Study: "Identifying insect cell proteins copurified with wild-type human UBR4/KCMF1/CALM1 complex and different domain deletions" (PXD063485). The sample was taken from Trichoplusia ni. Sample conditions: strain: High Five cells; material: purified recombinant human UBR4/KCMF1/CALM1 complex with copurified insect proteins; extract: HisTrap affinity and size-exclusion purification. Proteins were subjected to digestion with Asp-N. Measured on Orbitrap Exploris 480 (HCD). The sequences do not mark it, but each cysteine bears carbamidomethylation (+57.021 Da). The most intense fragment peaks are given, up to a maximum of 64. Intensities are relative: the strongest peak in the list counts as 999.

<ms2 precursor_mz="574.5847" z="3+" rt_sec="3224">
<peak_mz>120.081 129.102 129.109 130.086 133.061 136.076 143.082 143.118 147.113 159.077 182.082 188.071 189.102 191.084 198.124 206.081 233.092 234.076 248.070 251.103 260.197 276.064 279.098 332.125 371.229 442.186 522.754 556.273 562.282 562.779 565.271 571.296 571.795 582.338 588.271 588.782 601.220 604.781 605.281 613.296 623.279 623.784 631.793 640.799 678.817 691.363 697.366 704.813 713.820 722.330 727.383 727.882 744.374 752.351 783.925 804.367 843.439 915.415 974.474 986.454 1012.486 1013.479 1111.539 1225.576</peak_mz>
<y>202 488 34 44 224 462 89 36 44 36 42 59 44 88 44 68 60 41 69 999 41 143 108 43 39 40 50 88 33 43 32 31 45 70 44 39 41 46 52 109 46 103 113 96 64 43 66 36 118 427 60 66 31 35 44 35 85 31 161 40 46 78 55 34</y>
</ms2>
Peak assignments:
* 136.076 = immonium Y
* 182.082 = y1
* 251.103 = a2
* 279.098 = b2
* 556.273 = y8++
* 588.271 = y4
* 604.781 = y9-NH3++
* 605.281 = y9-NH3++ M+1
* 613.296 = y9++
* 623.279 = b10-NH3++
* 631.793 = b10++
* 678.817 = y10++
* 704.813 = b11-NH3++
* 713.820 = y11-NH3++
* 722.330 = y11++
* 744.374 = y5
* 843.439 = y6
* 974.474 = y7
* 1111.539 = y8
* 1225.576 = y9
Likeliest peptide: DYSMNHMVRKYDY
Estimated confidence: very strong, 99%
Formula: C75H108N20O23S2
Calculated monoisotopic mass: 1720.7338 Da
Error: -0.9 ppm
Explained intensity: 50%
Bonds covered: 10 of 12
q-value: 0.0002
Stretches of unproven order: D1-Y2, Y11-D12